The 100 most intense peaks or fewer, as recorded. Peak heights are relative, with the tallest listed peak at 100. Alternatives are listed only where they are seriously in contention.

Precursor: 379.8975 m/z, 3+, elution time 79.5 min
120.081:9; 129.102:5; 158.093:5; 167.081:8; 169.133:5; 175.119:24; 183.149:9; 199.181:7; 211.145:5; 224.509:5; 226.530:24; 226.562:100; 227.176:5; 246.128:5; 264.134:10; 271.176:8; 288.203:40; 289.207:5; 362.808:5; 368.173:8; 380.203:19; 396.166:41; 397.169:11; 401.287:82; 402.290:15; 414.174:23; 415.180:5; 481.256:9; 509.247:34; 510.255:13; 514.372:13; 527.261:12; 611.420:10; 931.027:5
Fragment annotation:
  175.12 y1
  288.20 y2
  401.29 y3
  514.37 y4
  611.42 y5
  414.17 b3
  527.26 b4
  264.13 b4^2
  158.09 y1-17
  271.18 y2-17
  396.17 b3-18
  509.25 b4-18
  183.15 int. IP-28
  199.18 int. IL-28
  211.15 int. IP
  227.18 int. IL
  120.08 imm(F)
  289.21 y2 13C
  397.17 b3-18 13C
  402.29 y3 13C
  415.18 b3 13C
  510.26 b4-18 13C
Best hit: EFHIPILLR (almost certain, 99%)
Mods: none; Formula: C55H88N14O12; Calculated monoisotopic mass: 1136.6706 Da; Mass error: +0.0 ppm; Bond coverage: 6 of 8; Protein's organism: Fervidobacterium pennivorans; Observed mass: 1136.671 Da; Order taken from the database: E1-H3

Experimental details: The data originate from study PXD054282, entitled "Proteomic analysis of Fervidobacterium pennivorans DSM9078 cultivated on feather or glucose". The analysed material came from Fervidobacterium pennivorans DSM 9078. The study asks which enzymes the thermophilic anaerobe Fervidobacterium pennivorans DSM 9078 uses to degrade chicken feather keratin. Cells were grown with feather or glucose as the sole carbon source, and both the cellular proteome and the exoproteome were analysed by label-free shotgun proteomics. The proteins underwent trypsin digestion. The instrument used was Orbitrap Exploris 480.